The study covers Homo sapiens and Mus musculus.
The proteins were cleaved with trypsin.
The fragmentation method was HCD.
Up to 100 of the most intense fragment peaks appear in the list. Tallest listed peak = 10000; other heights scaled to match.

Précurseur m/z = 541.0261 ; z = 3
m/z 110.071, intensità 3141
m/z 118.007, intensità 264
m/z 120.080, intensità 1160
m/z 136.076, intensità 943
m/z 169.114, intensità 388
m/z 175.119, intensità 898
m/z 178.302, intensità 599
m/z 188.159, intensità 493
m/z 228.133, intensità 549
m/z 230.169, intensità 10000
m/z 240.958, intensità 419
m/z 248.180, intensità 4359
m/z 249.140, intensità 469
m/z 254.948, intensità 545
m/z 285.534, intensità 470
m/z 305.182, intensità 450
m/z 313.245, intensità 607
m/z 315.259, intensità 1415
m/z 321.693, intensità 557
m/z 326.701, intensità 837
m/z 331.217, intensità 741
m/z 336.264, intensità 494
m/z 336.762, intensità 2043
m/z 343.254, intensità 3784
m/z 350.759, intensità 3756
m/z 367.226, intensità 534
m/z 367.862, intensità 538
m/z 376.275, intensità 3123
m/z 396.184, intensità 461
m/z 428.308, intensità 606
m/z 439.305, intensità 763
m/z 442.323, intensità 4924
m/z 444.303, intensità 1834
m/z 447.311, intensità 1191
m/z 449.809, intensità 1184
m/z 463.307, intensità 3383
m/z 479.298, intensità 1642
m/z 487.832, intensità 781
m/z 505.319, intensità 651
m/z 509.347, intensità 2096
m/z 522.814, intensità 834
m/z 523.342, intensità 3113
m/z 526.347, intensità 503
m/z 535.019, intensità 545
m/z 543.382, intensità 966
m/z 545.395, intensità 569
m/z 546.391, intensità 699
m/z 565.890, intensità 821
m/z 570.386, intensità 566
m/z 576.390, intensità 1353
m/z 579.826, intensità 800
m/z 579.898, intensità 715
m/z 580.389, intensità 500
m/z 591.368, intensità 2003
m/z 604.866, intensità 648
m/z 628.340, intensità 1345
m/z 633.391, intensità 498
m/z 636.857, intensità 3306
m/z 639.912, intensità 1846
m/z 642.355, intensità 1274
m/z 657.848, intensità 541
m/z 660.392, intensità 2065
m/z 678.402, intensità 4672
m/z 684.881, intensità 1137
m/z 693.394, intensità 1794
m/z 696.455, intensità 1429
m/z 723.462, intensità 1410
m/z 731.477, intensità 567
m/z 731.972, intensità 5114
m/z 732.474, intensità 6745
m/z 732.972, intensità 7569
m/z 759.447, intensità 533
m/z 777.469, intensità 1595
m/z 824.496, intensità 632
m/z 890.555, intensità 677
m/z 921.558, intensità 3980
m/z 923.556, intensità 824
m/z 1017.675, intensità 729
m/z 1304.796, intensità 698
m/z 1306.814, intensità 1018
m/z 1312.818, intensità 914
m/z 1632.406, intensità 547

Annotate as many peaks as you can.
y1 +K(+229.16) 376.275, y2 +S 463.307, y3 +I 576.390, y4 +F 723.462, y6 +PT 921.558, y7^2+ +K(+229.16) 639.912, b1 +(+229.16)-L 343.254, b2^2+ +K(+229.16) 350.759, b4^2+ +PT 449.809, b5^2+ +F 523.342, a1 315.259, precursor-18^3+ 535.019, F immonium 120.080, whole tag 230.169

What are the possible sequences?
(+229.16)-LK(+229.16)PTFISK(+229.16)
Match confidence: 99%
Competing matches: nothing close

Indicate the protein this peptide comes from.
Cardiolipin synthase (CMP-forming) (CRLS1, Q9UJA2, Homo sapiens), residues 236 to 243; it is shared, with other genes numbering 1.

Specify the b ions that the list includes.
b1, b2, b4 and b5.

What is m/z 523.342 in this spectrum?
The identity of the m/z 523.342 peak is b5^2+: the first 5 residues (LKPTF), charge 2+.

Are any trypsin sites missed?
It has none.